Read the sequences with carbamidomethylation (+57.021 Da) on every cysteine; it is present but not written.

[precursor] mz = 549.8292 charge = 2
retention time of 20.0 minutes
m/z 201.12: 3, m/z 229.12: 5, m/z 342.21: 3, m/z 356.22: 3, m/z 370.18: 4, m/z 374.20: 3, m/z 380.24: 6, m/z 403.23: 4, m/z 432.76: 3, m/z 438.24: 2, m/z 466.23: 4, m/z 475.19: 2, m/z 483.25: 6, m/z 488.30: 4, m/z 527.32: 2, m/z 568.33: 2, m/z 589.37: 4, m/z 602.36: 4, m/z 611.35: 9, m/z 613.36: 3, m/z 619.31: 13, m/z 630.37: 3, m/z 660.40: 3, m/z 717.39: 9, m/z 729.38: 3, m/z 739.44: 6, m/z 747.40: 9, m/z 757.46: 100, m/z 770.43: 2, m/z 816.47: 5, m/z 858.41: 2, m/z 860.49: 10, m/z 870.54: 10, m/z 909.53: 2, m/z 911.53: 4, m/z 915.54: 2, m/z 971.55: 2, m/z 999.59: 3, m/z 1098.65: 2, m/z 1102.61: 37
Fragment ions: y7 = 757.46; y8 = 870.54; y7-18 = 739.44; b2 = 229.12; y5 = 589.37; int(PASN) = 370.18; y6 = 660.40; b3 = 342.21; a2 = 201.12; y9 = 999.59; parent = 1098.65
Match: VEIPASNLKK (prob. 0.99)
Formula: C49H87N13O15
Precursor error: -0.6 ppm
Matched intensity: 48%
Bond coverage: 5 of 9
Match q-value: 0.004
Source protein: Small ribosomal subunit protein uS8 (rpsH, A5FN07)
Observed mass: 1097.644 Da
Peptide ends: one end was not made by the enzyme

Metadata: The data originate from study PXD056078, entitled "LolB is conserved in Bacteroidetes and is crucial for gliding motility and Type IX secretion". The sample was obtained from Flavobacterium johnsoniae. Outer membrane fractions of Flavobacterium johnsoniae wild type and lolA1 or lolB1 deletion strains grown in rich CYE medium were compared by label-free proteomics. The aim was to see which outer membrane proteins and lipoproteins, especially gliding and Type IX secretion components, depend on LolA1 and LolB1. The proteins had been digested by trypsin. The instrument used was timsTOF Pro.